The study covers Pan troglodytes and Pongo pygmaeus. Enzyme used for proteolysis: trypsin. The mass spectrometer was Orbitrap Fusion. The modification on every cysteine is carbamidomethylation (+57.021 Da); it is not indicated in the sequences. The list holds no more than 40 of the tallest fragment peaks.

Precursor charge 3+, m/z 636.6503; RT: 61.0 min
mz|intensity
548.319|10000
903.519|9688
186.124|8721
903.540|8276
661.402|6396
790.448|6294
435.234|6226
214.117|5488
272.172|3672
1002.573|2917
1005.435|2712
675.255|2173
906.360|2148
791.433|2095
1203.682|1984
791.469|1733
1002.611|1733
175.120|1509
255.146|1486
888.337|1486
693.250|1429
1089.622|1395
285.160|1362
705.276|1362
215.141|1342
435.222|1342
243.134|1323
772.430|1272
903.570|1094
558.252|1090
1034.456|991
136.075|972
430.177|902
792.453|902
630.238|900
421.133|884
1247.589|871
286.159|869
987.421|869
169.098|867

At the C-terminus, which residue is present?
Arginine, written R.

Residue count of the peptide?
Peptide length = 17 residues.

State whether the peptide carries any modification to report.
Yes, list oxidation on M7.

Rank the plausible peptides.
NVASGEM[Oxidation]NSVLEILYPR, probability 0.99

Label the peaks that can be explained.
{"136.08": "immonium Y", "175.12": "y1", "186.12": "a2", "214.12": "b2", "215.14": "internal-LE-CO", "243.13": "internal-LE", "255.15": "y2-NH3", "272.17": "y2", "285.16": "b3", "435.23": "y3", "548.32": "y4", "558.25": "b6", "661.40": "y5", "705.28": "b7", "772.43": "y6-H2O", "790.45": "y6", "888.34": "b9-H2O", "903.54": "y7", "906.36": "b9", "987.42": "b10-H2O", "1002.61": "y8", "1005.44": "b10", "1089.62": "y9", "1203.68": "y10"}

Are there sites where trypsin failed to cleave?
No.